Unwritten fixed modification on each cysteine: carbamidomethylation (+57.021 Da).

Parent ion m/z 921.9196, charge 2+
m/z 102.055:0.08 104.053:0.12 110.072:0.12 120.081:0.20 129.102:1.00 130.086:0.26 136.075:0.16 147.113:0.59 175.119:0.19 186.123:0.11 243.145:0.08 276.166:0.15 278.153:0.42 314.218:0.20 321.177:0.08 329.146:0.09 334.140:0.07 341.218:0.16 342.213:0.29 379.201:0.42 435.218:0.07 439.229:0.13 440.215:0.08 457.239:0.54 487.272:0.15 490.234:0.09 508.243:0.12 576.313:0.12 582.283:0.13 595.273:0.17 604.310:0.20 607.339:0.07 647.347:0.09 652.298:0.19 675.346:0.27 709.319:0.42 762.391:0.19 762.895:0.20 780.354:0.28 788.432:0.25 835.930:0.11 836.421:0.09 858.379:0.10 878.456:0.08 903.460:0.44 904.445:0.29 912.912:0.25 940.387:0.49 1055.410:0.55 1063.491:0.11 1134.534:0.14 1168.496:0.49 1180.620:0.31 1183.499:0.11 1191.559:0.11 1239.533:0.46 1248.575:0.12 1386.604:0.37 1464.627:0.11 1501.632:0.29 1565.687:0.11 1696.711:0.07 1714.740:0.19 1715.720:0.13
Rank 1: KGGVDFALDCAGGSETMK (very strong, 99%)
Chemical formula: C76H123N21O28S2
Calculated monoisotopic mass: 1841.8288 Da
Matched intensity: 79%
Cleavages seen: 17 of 17
Taxon: Homo sapiens
Precursor neutral mass: 1841.825 Da
Order taken from the database: none
Peaks accounted for:
- 129.10: y1-H2O
- 147.11: y1
- 1055.41: y10
- 457.24: b5
- 1168.50: y11
- 940.39: y9
- 1239.53: y12
- 903.46: b9
- 709.32: y7
- 379.20: y3
- 278.15: y2
- 1386.60: y13
- 342.21: b4
- 1501.63: y14
- 780.35: y8
- 675.35: b7
- 130.09: y1-NH3
- 912.91: prec-H2O(2+)
- 788.43: b8
- 604.31: b6
- 314.22: a4
- 120.08: imm F
- 1714.74: y17
- 652.30: y6
- 595.27: y5
- 1134.53: b11
- 439.23: b5-H2O
- 104.05: imm M
- 576.31: a6
- 508.24: y4
- 1248.58: b13
- 186.12: b2
- 1063.49: b10
- 1464.63: b15
- 1191.56: b12
- 1565.69: b16
- 647.35: a7
- 329.15: internal GGVD
- 490.23: y4-H2O
- 102.06: imm E
- 243.15: b3
- 440.22: b5-NH3
- 334.14: internal DFA
- 1696.71: b17

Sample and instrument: The sample material stems from Homo sapiens. The sample: material: liver tissue; method: LC-MS/MS, Q Exactive HF. How were the ions fragmented? By HCD.